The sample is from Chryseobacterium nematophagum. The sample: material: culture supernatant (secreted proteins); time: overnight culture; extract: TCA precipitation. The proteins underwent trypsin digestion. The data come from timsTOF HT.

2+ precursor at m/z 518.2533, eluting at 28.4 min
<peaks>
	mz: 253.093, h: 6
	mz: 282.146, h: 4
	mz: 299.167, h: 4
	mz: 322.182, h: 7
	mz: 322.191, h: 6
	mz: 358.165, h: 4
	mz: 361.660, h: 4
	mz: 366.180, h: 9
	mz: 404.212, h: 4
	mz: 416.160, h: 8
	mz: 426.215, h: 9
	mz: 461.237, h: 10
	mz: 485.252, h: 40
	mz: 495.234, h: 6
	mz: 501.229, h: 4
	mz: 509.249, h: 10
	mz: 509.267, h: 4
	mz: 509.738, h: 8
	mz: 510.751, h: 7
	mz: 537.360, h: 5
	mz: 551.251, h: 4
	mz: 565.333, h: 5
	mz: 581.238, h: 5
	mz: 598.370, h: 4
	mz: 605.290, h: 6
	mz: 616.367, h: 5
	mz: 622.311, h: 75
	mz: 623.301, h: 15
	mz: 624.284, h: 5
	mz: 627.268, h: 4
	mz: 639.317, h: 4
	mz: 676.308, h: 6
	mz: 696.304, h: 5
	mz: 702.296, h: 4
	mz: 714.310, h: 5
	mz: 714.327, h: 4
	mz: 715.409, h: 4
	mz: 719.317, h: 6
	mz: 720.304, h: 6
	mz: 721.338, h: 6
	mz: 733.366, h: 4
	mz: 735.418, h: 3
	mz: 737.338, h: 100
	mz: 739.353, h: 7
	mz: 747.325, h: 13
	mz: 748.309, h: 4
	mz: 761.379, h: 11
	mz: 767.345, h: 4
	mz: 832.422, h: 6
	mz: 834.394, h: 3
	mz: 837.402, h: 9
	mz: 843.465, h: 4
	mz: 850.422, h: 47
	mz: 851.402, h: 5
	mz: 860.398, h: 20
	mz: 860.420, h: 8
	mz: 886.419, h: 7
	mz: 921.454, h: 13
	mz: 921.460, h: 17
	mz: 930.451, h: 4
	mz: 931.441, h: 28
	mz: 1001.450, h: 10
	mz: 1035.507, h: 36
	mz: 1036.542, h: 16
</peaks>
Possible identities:
  NAIDHYFR | confident
Formula: C47H66N14O13
Calculated mass: 1034.4934 Da
Error: -1.3 ppm
Intensity explained: 59%
Backbone bonds with an ion: 6 of 7
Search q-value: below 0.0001
From protein: Uroporphyrinogen-III synthase (D1631_02310, A0A3M7TLA0)
Labelled peaks:
<peaks>
	mz: 253.093, h: 6, label: int. DH
	mz: 282.146, h: 4, label: b3-NH3
	mz: 299.167, h: 4, label: b3
	mz: 322.182, h: 7, label: ?
	mz: 322.191, h: 6, label: y2
	mz: 358.165, h: 4, label: ?
	mz: 361.660, h: 4, label: ?
	mz: 366.180, h: 9, label: int. IDH
	mz: 404.212, h: 4, label: ?
	mz: 416.160, h: 8, label: int. DHY
	mz: 426.215, h: 9, label: ?
	mz: 461.237, h: 10, label: y7++
	mz: 485.252, h: 40, label: y3
	mz: 495.234, h: 6, label: ?
	mz: 501.229, h: 4, label: ?
	mz: 509.249, h: 10, label: prec-H2O++
	mz: 509.267, h: 4, label: ?
	mz: 509.738, h: 8, label: prec-NH3++
	mz: 510.751, h: 7, label: ?
	mz: 537.360, h: 5, label: ?
	mz: 551.251, h: 4, label: b5
	mz: 565.333, h: 5, label: ?
	mz: 581.238, h: 5, label: ?
	mz: 598.370, h: 4, label: ?
	mz: 605.290, h: 6, label: y4-NH3
	mz: 616.367, h: 5, label: ?
	mz: 622.311, h: 75, label: y4
	mz: 623.301, h: 15, label: ?
	mz: 624.284, h: 5, label: ?
	mz: 627.268, h: 4, label: ?
	mz: 639.317, h: 4, label: ?
	mz: 676.308, h: 6, label: ?
	mz: 696.304, h: 5, label: b6-H2O
	mz: 702.296, h: 4, label: ?
	mz: 714.310, h: 5, label: ?
	mz: 714.327, h: 4, label: b6
	mz: 715.409, h: 4, label: ?
	mz: 719.317, h: 6, label: y5-H2O
	mz: 720.304, h: 6, label: y5-NH3
	mz: 721.338, h: 6, label: ?
	mz: 733.366, h: 4, label: ?
	mz: 735.418, h: 3, label: ?
	mz: 737.338, h: 100, label: y5
	mz: 739.353, h: 7, label: ?
	mz: 747.325, h: 13, label: ?
	mz: 748.309, h: 4, label: ?
	mz: 761.379, h: 11, label: ?
	mz: 767.345, h: 4, label: ?
	mz: 832.422, h: 6, label: y6-H2O
	mz: 834.394, h: 3, label: ?
	mz: 837.402, h: 9, label: ?
	mz: 843.465, h: 4, label: ?
	mz: 850.422, h: 47, label: y6
	mz: 851.402, h: 5, label: ?
	mz: 860.398, h: 20, label: ?
	mz: 860.420, h: 8, label: ?
	mz: 886.419, h: 7, label: ?
	mz: 921.454, h: 13, label: ?
	mz: 921.460, h: 17, label: y7
	mz: 930.451, h: 4, label: ?
	mz: 931.441, h: 28, label: ?
	mz: 1001.450, h: 10, label: ?
	mz: 1035.507, h: 36, label: prec
	mz: 1036.542, h: 16, label: ?
</peaks>